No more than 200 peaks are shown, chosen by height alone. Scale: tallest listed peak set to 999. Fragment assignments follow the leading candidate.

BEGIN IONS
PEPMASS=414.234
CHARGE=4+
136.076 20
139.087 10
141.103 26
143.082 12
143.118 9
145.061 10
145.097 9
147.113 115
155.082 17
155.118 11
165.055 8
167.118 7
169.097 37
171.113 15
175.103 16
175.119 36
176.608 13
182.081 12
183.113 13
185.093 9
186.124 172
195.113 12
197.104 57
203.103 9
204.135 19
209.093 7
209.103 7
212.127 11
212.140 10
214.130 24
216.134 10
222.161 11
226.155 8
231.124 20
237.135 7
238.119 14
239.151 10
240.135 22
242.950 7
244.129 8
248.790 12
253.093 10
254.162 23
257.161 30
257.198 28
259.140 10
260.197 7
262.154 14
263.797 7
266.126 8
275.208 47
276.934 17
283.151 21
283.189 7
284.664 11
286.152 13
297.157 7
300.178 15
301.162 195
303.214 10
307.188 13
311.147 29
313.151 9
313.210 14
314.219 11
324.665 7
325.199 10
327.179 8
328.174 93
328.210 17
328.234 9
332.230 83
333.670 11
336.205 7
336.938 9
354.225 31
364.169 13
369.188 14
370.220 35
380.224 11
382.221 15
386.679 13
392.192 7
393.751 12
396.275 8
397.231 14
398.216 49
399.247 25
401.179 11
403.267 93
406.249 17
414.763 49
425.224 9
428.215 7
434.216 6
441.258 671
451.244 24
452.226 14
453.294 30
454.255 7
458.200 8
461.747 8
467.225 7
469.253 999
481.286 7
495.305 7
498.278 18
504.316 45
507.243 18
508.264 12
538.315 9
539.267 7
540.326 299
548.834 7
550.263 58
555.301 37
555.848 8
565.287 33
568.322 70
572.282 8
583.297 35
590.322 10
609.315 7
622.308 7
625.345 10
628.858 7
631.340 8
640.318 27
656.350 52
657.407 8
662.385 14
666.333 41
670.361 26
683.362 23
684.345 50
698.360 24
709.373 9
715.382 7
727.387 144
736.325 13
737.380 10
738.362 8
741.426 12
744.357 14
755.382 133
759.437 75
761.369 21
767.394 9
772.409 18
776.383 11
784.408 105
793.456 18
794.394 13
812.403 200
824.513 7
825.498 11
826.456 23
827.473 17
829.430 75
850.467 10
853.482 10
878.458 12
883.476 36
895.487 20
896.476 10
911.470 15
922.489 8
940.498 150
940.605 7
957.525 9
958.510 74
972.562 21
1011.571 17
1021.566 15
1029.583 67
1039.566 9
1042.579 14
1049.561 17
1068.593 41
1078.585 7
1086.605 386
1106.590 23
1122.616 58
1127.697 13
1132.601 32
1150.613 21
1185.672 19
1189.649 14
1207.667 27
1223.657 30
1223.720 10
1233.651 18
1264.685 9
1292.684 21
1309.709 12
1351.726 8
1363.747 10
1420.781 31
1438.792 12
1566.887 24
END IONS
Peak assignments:
y1 +K: 147.113
y2 +K: 275.208
y3 +G: 332.230
y4 +A: 403.267
y5 +T: 504.316
y7 +GT: 662.385
y8 +P: 759.437
y8++: 380.224
y10 +GR: 972.562
y11 +G: 1029.583
y12 +G: 1086.605
y13 +V: 1185.672
y14++ +A: 628.858
y17 +GRP: 1566.887
b2 +SG: 145.061
b3 +R: 301.162
b4 +P: 398.216
b5 +A: 469.253
b6 +V: 568.322
b6++: 284.664
b7 +G: 625.345
b10 +GGR: 895.487
b12 +PG: 1049.561
b13 +T: 1150.613
y2-H2O: 257.198
y3-H2O: 314.219
y8-H2O: 741.426
y11-H2O: 1011.571
y12-H2O: 1068.593
b3-H2O: 283.151
b5-H2O: 451.244
b5-NH3: 452.226
b10-NH3: 878.458
b13-H2O: 1132.601
b14-H2O: 1233.651
a4: 370.220
a5: 441.258
a6: 540.326
a12: 1021.566
a13: 1122.616
int. PA-CO: 141.103
int. AV-CO: 143.118
int. PG: 155.082
int. PA: 169.097
int. AV: 171.113
int. TT-H2O: 185.093
int. GK: 186.124
int. TT: 203.103
int. GR: 214.130
int. RP: 254.162
int. AGK: 257.161
int. RPA: 325.199
int. GGGR: 328.174
int. GRPA: 382.221
int. PGTTA: 428.215
Interpretation: SGRPAVGGGRPGTTAGKK
Probability correct: 0.99
Runners-up: none close
Chemical formula: C68H120N26O22
Calculated monoisotopic mass: 1652.9070 Da
Bond coverage: 16 of 17
Observed mass: 1652.907 Da
Order taken from the database: G9-R10

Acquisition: The material is from Caenorhabditis elegans. Sample details: strain: syp-4::ha(ie29); gfp::cosa-1(meIs8); genotype: HA-tagged SYP-4, GFP-tagged COSA-1; material: meiotic nuclei from germline; time: young adult (48 hours after L1); medium: peptone-enriched nematode growth medium with E. coli OP50; treatment: bait: anti-HA antibody (SYP-4::HA); extract: anti-HA immunoprecipitation, in-gel digestion. Enzymatic digestion was performed using chymotrypsin.